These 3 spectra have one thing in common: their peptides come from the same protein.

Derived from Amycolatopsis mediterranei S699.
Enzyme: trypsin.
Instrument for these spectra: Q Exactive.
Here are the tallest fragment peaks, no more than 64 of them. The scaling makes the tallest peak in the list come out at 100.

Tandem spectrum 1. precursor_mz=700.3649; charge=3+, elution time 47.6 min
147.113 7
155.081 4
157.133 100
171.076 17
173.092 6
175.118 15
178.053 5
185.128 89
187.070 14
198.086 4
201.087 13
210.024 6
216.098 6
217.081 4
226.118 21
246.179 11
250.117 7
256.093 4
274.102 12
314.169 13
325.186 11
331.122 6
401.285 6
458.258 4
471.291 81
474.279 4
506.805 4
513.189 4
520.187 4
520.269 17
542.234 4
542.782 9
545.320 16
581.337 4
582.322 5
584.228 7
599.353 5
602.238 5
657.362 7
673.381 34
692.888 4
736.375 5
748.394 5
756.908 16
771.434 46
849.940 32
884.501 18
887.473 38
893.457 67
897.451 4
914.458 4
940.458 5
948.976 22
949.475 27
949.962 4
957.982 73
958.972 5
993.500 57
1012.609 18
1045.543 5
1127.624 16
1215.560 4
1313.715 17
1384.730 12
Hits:
* LAESGEQAWDKIATQPQVK - 99%
Peak annotations:
147.113	y1
155.081	AT-H2O internal
157.133	a2
173.092	AT internal
185.128	b2
187.070	GE internal
201.087	AE internal
217.081	ES internal
226.118	QP internal
246.179	y2
256.093	ESG-H2O internal
274.102	ESG internal
314.169	b3
325.186	PQV internal
471.291	y4
506.805	y9++
582.322	y5-NH3
599.353	y5
657.362	y11++
692.888	y12++
748.394	y13-NH3++
756.908	y13++
771.434	y7
849.940	y15++
893.457	y16++
948.976	y17-H2O++
949.475	y17-NH3++
957.982	y17++
993.500	y18++
1012.609	y9
1127.624	y10
1215.560	b11
1313.715	y11

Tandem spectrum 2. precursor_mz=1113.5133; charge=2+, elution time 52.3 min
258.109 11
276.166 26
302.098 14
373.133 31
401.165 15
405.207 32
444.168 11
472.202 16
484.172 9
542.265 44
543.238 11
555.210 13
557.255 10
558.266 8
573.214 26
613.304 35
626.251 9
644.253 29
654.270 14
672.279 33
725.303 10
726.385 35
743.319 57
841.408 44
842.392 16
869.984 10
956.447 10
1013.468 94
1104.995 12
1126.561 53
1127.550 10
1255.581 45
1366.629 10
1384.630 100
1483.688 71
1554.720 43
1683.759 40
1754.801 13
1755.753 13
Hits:
* VADDAAEAVEELGDDLAHETR - 99%
Peak annotations:
258.109	DAA internal
276.166	y2
302.098	ADD internal
373.133	ADDA internal
401.165	b4
405.207	y3
472.202	b5
542.265	y4
543.238	b6
613.304	y5
654.270	b7-H2O
672.279	b7
725.303	b8-H2O
726.385	y6
743.319	b8
841.408	y7
842.392	b9
956.447	y8
1013.468	y9
1104.995	parent-NH3++
1126.561	y10
1255.581	y11
1366.629	y12-H2O
1384.630	y12
1483.688	y13
1554.720	y14
1683.759	y15
1754.801	y16

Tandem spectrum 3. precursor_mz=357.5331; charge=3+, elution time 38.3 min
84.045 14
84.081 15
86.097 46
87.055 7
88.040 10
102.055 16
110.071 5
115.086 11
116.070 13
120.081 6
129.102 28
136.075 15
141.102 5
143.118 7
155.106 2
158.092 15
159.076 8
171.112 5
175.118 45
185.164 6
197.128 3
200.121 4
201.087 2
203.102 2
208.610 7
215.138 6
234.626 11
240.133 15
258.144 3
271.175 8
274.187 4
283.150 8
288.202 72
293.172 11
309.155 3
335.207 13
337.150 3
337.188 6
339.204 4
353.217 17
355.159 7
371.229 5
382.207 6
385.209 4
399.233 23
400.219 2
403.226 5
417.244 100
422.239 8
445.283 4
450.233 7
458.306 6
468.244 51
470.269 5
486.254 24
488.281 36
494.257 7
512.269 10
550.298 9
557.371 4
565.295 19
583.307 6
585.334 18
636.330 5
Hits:
* EKLDPAELR - 99%
Peak annotations:
84.045	Imm-E-H2O
84.081	Imm-K-NH3
86.097	Imm-L/I
88.040	Imm-D
102.055	a1
158.092	y1-NH3
175.118	y1
200.121	y3-H2O++
201.087	AE internal
234.626	b4-H2O++
240.133	b2-H2O
258.144	b2
271.175	y2-NH3
283.150	b5-H2O++
288.202	y2
293.172	y5++
353.217	b3-H2O
371.229	b3
399.233	y3-H2O
400.219	y3-NH3
417.244	y3
468.244	b4-H2O
470.269	y4-H2O
486.254	b4
488.281	y4
565.295	b5-H2O
583.307	b5
585.334	y5
636.330	b6-H2O

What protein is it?
Membrane spanning protein (RAM_02195, A0A9R0NQV5).

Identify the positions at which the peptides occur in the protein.
EKLDPAELR (72-80), LAESGEQAWDKIATQPQVK (97-115), VADDAAEAVEELGDDLAHETR (168-188).

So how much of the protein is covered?
49 of the 229 residues, or 21%.